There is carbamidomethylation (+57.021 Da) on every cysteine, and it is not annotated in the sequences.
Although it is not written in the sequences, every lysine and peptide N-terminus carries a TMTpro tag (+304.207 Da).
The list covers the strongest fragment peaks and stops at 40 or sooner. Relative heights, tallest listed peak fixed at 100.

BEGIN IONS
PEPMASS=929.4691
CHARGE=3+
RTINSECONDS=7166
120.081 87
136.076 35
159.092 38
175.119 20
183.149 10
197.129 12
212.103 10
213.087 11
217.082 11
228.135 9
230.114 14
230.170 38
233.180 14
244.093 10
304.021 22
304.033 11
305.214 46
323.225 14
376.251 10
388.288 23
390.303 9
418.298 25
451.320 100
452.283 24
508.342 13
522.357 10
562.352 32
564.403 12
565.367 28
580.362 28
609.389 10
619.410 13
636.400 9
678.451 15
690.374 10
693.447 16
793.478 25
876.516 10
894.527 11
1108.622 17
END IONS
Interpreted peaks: y1 +K 451.32, y2 +E 580.36, y3 +L 693.45, b1 +F 452.28, b2 +L 565.37, b3 +L 678.45, b4 +D 793.48, b5 +T 894.53, b7 +VD 1108.62, y2-H2O 562.35, b5-H2O 876.52, internal DT 217.08, Imm-F 120.08, Imm-W 159.09, whole tag 305.21
Candidate: FLLDTVDFCDTWEM(ox)LEK
Match confidence: confident
Next best: none
Modified residues: oxidation on M14 | Calculated mass: 2785.3840 Da | Bond coverage: 9 of 16 | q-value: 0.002 | Residues whose order the peaks leave open: V6-D7, F8-M14

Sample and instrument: The origin of the sample is Rattus norvegicus. Male Wistar rats were fed the direct thyroid toxicant propylthiouracil or the indirect toxicant phenytoin at two doses for 2 or 4 weeks, or 4 weeks plus 2 weeks recovery, with vehicle-diet controls, to study thyroid toxicity by multi-omics. Liver and thyroid proteomes were measured in TMTpro 16-plex mixes, each combining treatment groups, controls and a pooled reference. The runs here are the two fractions of one liver TMT mix. The sample: strain: Wistar (RjHan:WI), male; material: liver; fraction: 2. Digest: trypsin. Acquired on Q Exactive HF with HCD.